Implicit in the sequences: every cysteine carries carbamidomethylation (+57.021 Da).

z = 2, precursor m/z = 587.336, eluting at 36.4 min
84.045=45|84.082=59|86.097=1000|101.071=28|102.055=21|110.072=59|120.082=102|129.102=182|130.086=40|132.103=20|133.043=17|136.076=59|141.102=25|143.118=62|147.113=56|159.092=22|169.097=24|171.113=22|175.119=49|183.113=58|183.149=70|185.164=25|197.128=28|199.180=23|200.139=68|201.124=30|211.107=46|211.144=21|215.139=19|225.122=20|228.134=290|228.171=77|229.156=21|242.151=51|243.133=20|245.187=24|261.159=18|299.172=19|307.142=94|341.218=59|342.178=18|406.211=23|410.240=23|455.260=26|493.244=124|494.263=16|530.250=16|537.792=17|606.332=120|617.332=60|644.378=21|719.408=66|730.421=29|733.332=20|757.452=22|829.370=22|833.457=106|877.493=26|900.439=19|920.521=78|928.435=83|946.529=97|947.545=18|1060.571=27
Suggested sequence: ININILSVCK
Probability: 0.99
Mods: only the fixed ones
Calculated mass: 1172.6587 Da
Share of listed intensity explained: 64%
From protein: Very-long-chain 3-oxoacyl-CoA reductase (HSD17B12, Q53GQ0)
Protein's organism: Homo sapiens
Marked peaks:
147.113	y1
307.142	y2
406.211	y3
493.244	y4
606.332	y5
719.408	y6
833.457	y7
946.529	y8
1060.571	y9
228.134	b2
341.218	b3
455.260	b4
129.102	y1-H2O
130.086	y1-NH3
211.107	b2-NH3
200.139	a2
183.113	int(LS-H2O)
201.124	int(LS)
342.178	int(NIN)
84.082	imm(K-NH3)
86.097	imm(L/I)
133.043	imm(C(cam))

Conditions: Sample source (organism): Homo sapiens. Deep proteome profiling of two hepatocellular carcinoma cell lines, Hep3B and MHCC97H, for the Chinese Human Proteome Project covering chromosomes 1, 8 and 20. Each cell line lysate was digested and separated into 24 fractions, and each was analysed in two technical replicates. Recorded for this sample: run type: fraction series; strain: Hep3B; material: cells; health: hepatocellular carcinoma; method: Q Exactive, data-dependent LC-MS/MS; fraction: fraction 18. Which fragmentation method? HCD.